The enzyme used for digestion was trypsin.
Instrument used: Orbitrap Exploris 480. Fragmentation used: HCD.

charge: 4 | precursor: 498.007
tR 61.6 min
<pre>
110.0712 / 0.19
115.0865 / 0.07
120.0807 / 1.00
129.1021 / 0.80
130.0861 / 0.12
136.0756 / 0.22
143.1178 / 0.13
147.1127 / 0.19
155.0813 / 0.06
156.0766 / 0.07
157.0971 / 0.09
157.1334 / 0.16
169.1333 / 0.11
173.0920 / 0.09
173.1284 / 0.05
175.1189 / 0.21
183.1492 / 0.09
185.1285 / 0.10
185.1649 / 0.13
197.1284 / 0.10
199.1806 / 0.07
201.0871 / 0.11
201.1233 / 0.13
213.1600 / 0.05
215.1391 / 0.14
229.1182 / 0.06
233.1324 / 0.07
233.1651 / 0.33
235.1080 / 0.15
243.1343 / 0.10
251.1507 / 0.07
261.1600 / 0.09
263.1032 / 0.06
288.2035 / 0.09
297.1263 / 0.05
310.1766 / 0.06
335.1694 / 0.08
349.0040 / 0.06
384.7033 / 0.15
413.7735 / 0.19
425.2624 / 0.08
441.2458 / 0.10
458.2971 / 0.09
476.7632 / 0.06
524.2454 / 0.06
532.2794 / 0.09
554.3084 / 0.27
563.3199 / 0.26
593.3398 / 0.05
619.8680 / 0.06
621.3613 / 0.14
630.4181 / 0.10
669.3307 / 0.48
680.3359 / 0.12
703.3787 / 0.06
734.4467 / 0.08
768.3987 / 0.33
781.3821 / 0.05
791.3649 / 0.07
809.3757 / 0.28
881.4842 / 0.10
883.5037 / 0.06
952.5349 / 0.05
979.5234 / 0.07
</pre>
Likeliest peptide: GVLHTGDEVEALVDEHLR
ID confidence: secure
Formula: C85H137N25O30
Explained intensity: 40%
Cleavage: one end was not made by the enzyme
Order not fixed by the main ion series: G1-V2, L3-D7, V9-E10
Peaks accounted for:
ion	m/z
y1	175.1189
y2	288.2035
y3	425.2624
y4	554.3084
y5	669.3307
y5 2+	335.1694
y6	768.3987
y6 2+	384.7033
y7	881.4842
y7 2+	441.2458
y8 2+	476.7632
b2	157.0971
b7	680.3359
b8	809.3757
y9-H2O 2+	532.2794
b8-H2O	791.3649
a2	129.1021
a8	781.3821
imm. H	110.0712